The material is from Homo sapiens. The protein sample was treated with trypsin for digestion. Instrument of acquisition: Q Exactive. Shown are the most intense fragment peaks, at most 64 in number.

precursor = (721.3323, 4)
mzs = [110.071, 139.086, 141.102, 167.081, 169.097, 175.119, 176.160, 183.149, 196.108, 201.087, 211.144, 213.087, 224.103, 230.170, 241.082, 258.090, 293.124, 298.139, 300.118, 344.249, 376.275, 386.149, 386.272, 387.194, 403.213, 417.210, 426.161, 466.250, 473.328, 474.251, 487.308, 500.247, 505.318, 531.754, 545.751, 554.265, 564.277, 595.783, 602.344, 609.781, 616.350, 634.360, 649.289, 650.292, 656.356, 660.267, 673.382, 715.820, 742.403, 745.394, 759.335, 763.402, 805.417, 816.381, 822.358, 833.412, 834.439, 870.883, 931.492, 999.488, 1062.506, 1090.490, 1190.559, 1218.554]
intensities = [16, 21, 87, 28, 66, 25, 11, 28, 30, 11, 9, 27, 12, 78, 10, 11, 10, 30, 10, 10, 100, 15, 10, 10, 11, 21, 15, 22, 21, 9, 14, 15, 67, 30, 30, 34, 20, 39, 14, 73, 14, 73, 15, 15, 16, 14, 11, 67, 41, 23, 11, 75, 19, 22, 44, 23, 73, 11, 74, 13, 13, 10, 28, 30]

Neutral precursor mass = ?
Multiplying (m/z − 1.00728) by 4 gives a neutral mass of 2881.300 Da.

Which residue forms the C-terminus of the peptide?
K = lysine.

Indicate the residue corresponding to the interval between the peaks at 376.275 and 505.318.
That is a gap of 129.043, so it matches glutamate (E) (residue mass 129.043).

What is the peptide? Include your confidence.
(tmt)-RSEAC(cam)PC(cam)QPDSGS(ph)PLPAEEEK(tmt) (confident)

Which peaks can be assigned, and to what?
141.102 int. PA-CO | 169.097 int. PA | 183.149 int. PL-CO | 201.087 int. EA | 211.144 int. PL | 213.087 int. PD | 230.170 whole tag | 258.090 int. C(cam)P | 298.139 int. PAE | 300.118 int. PDS | 376.275 y1 | 386.149 int. PC(cam)Q | 386.272 b1 | 417.210 b5++ | 466.250 y6++ | 487.308 y2-H2O | 505.318 y2 | 545.751 b7++ | 602.344 b3 | 609.781 b8++ | 616.350 y3-H2O | 634.360 y3 | 656.356 b4-NH3 | 673.382 b4 | 715.820 b10++ | 745.394 y4-H2O | 759.335 b11++ | 763.402 y4 | 805.417 a5 | 816.381 b5-NH3 | 822.358 b13-H3PO4++ | 833.412 b5 | 834.439 y5 | 870.883 b14-H3PO4++ | 931.492 y6 | 1062.506 a7 | 1090.490 b7 | 1190.559 a8 | 1218.554 b8

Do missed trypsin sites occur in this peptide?
missed=1; after R1.

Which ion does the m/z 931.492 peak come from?
Ion y6 is the peak at m/z 931.492: the last 6 residues (PAEEEK), charge 1+.

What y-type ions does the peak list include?
y1, y2, y3, y4, y5 and y6.